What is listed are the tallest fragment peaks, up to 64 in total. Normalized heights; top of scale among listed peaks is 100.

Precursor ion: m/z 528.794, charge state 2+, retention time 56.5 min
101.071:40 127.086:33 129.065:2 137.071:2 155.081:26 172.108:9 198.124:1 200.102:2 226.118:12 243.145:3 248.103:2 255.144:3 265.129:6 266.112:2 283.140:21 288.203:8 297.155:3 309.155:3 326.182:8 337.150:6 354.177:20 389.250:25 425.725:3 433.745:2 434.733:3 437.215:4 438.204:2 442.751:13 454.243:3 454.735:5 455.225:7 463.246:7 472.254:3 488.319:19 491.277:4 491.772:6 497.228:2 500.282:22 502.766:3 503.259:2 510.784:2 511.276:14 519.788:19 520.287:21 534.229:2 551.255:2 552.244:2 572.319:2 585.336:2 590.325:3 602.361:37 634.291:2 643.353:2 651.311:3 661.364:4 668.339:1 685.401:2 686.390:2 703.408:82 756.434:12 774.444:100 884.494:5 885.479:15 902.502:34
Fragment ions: [(774.44, "y7"), (703.41, "y6"), (101.07, "imm. Q"), (602.36, "y5"), (902.50, "y8"), (127.09, "a2"), (155.08, "b2"), (389.25, "y3"), (500.28, "y9^2+"), (283.14, "b3"), (520.29, "precursor-H2O^2+ iso1"), (354.18, "b4"), (519.79, "precursor-H2O^2+"), (488.32, "y4"), (885.48, "y8-NH3"), (442.75, "y8-H2O^2+"), (756.43, "y7-H2O"), (226.12, "internal PQ"), (172.11, "internal QA-CO"), (288.20, "y2"), (326.18, "a4"), (463.25, "b9^2+"), (455.23, "b5"), (265.13, "b3-H2O"), (337.15, "b4-NH3"), (491.77, "y9-NH3^2+"), (884.49, "y8-H2O"), (454.74, "b9-NH3^2+"), (437.22, "b5-H2O"), (491.28, "y9-H2O^2+"), (255.14, "a3"), (297.16, "internal PQA"), (651.31, "b7-NH3"), (454.24, "b9-H2O^2+"), (585.34, "y5-NH3"), (685.40, "y6-H2O"), (200.10, "internal QA"), (551.26, "b6-H2O"), (137.07, "b2-H2O"), (552.24, "b6-NH3"), (266.11, "b3-NH3"), (198.12, "internal PQ-CO"), (668.34, "b7")]
Peptide call: GPQATNVTRI 0.50; else GPQATNVTRL 0.50
The sequence fits with Ile and with Leu.

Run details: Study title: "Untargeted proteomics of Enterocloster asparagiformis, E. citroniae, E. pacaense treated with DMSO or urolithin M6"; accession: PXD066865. Anaerobic cultures treated 4 h with 50 µM urolithin M6 or DMSO; cells pelleted, PBS-washed, sonicated in Tris/NaCl lysis buffer with protease inhibitors; soluble proteins analysed by untargeted LC-MS/MS on an Orbitrap Fusion. The enzyme used for digestion was trypsin. Acquired on Orbitrap Fusion.